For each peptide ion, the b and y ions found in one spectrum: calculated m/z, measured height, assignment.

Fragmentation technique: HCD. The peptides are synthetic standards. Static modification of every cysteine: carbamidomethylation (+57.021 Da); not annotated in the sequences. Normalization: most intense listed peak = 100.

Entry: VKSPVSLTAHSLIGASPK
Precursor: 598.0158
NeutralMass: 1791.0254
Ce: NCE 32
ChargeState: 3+
ions:
  147.113: 7  # y1
  228.171: 52  # b2
  244.166: 38  # y2
  315.203: 24  # b3
  331.198: 14  # y3
  455.261: 9  # y9 2+
  459.256: 16  # y5
  490.780: 2  # y10 2+
  541.304: 10  # y11 2+
  554.311: 2  # b11 2+
  572.340: 10  # y6
  597.846: 15  # y12 2+
  641.362: 32  # y13 2+
  685.424: 12  # y7
  690.896: 14  # y14 2+
  739.422: 70  # y15 2+
  772.456: 33  # y8
  774.941: 6  # b16 2+
  782.938: 100  # y16 2+
  846.986: 5  # y17 2+
  909.515: 28  # y9
  980.552: 24  # y10
  1081.600: 31  # y11
  1107.616: 3  # b11
  1194.684: 8  # y12
  1281.716: 19  # y13
  1380.785: 3  # y14

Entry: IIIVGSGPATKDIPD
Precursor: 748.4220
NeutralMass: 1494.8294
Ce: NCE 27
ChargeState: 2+
ions:
  227.175: 25  # b2
  231.098: 100  # y2
  340.259: 16  # b3
  439.328: 3  # b4
  576.835: 4  # b12 2+
  587.304: 1  # y5
  635.338: 1  # y13 2+
  856.441: 3  # y8
  913.463: 3  # y9
  1000.495: 2  # y10
  1057.516: 8  # y11
  1152.662: 9  # b12
  1156.584: 5  # y12
  1265.746: 27  # b13
  1269.668: 3  # y13

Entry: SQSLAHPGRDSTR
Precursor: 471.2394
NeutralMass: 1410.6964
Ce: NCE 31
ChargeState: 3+
ions:
  175.119: 5  # y1
  216.098: 16  # b2
  303.130: 3  # b3
  363.199: 6  # y3
  394.704: 15  # y7 2+
  463.234: 11  # y8 2+
  498.752: 22  # y9 2+
  555.294: 19  # y10 2+
  598.810: 100  # y11 2+
  662.839: 1  # y12 2+
  788.401: 2  # y7

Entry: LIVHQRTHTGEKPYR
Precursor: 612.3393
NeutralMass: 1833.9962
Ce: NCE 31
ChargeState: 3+
ions:
  175.119: 8  # y1
  227.175: 32  # b2
  326.244: 2  # b3
  375.201: 3  # y6 2+
  425.725: 8  # y7 2+
  435.235: 8  # y3
  463.303: 4  # b4
  493.288: 7  # b8 2+
  543.812: 3  # b9 2+
  563.330: 11  # y4
  591.361: 2  # b5
  622.828: 8  # y10 2+
  636.844: 5  # b11 2+
  686.858: 36  # y11 2+
  692.373: 3  # y5
  700.891: 4  # b12 2+
  749.394: 14  # y6
  755.387: 74  # y12 2+
  804.921: 100  # y13 2+
  830.950: 3  # b14 2+
  850.442: 12  # y7
  861.463: 9  # y14 2+
  985.569: 2  # b8
  987.501: 2  # y8